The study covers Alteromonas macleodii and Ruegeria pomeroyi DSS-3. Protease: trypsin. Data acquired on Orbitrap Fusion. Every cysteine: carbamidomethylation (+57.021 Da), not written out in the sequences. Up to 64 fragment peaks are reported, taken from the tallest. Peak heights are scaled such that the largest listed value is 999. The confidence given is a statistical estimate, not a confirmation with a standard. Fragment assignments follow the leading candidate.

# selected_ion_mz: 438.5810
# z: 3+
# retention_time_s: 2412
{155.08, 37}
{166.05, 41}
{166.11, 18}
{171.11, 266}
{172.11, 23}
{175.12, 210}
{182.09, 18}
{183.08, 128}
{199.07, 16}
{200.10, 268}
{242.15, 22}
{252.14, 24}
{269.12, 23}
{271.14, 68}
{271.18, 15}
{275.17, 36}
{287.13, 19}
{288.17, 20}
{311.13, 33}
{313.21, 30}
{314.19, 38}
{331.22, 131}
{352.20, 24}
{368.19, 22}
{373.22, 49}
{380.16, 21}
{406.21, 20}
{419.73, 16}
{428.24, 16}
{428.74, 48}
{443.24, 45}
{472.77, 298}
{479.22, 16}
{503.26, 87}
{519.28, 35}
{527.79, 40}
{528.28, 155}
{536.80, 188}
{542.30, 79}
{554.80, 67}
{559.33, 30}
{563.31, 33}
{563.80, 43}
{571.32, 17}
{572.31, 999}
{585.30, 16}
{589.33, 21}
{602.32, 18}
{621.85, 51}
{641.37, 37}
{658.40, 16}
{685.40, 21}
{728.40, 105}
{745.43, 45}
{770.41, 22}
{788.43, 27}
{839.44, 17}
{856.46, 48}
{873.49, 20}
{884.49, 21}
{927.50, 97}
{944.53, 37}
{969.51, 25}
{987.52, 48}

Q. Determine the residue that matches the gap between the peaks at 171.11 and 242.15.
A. The gap equals 71.04 and corresponds to alanine (A), which has a residue mass of 71.04.

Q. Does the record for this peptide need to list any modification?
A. No, none to report.

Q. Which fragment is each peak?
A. y1 +R (175.12) | y2 +R (331.22) | y2^2+ (166.11) | y4 +VE (559.33) | y5 +V (658.40) | y6 +S (745.43) | y6^2+ (373.22) | y7 +Q (873.49) | y8 +A (944.53) | y8^2+ (472.77) | y9^2+ +Q (536.80) | y10^2+ +A (572.31) | y11^2+ +V (621.85) | b2 +AV (171.11) | b3 +A (242.15) | y2-H2O (313.21) | y2-NH3 (314.19) | y3-NH3 (443.24) | y4-NH3 (542.30) | y5-NH3 (641.37) | y6-NH3 (728.40) | y7-NH3 (856.46) | y7-H2O^2+ (428.24) | y7-NH3^2+ (428.74) | y8-NH3 (927.50) | y9-H2O^2+ (527.79) | y9-NH3^2+ (528.28) | y10-H2O^2+ (563.31) | y10-NH3^2+ (563.80) | b4-H2O (352.20) | int. AQ-CO (172.11) | int. AQ (200.10) | int. AQS-H2O (269.12) | int. AQA (271.14) | int. AQS (287.13)

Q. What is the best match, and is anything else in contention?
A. AVAQAQSVVERR
Confidence in the match: confident

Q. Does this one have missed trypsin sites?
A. Cleavage did not occur after R11; the total is 1.

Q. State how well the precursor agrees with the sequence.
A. The error is 0.0 ppm relative to the theoretical m/z of 438.5810.

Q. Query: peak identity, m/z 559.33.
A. Ion: y4. m/z: 559.33. Corresponds to the last 4 residues (VERR), charge 1+.

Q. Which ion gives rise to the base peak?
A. The ion at m/z 572.31 is y10^2+, corresponding to the last 10 residues (AQAQSVVERR), charge 2+.